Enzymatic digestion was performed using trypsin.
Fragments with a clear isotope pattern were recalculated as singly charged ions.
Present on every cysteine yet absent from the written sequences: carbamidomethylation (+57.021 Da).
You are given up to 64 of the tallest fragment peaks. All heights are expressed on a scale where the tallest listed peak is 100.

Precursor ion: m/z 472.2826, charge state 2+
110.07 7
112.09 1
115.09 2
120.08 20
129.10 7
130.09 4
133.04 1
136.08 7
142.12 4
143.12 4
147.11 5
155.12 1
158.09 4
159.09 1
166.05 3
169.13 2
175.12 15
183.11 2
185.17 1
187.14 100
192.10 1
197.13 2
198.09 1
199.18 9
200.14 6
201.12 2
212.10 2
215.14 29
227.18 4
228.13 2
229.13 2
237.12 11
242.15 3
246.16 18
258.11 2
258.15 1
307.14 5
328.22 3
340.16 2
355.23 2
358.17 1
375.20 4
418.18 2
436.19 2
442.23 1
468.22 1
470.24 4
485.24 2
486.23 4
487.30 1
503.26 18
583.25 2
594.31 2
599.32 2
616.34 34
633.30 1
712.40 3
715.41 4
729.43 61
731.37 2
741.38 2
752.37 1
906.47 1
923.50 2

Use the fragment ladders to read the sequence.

The neutral mass calculated from the precursor m/z 472.2826 and charge 2+ is 942.551 Da.

y series, C-terminal end first, starting from the mass of water plus a proton (19.018):
y1 175.12: +156.10 = R
y2 246.16: +71.04 = A
y3 375.20: +129.04 = E
y4 503.26: +128.06 = Q
y5 616.34: +113.08 = L/I
y6 729.43: +113.09 = L/I
Remainder from the last y ion to MH+: 214.13 = maybe L/I + T; order not shown

b-ion ladder, read starting at the N-terminus, from a single proton (1.007):
b2 215.14: +214.13 = maybe L/I + T; order not shown
b3 328.22: +113.08 = L/I

Putting the steps together: [gap 214.13]LLQEAR. This is not a full sequence. Any L could be I.

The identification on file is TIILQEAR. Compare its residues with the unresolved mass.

TI weighs 214.132, for the gap of 214.13.
Peptide mass: 942.550 Da (calculated).

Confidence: 99%
Annotation:
- 112.09: immonium R-NH3
- 158.09: y1-NH3
- 175.12: y1
- 187.14: a2
- 197.13: b2-H2O
- 199.18: int. II-CO
- 215.14: b2
- 227.18: int. II
- 229.13: y2-NH3
- 242.15: int. LQ
- 246.16: y2
- 258.11: int. QE
- 328.22: b3
- 355.23: int. ILQ
- 358.17: y3-NH3
- 375.20: y3
- 442.23: int. LQEA
- 485.24: y4-H2O
- 486.23: y4-NH3
- 503.26: y4
- 599.32: y5-NH3
- 616.34: y5
- 712.40: y6-NH3
- 729.43: y6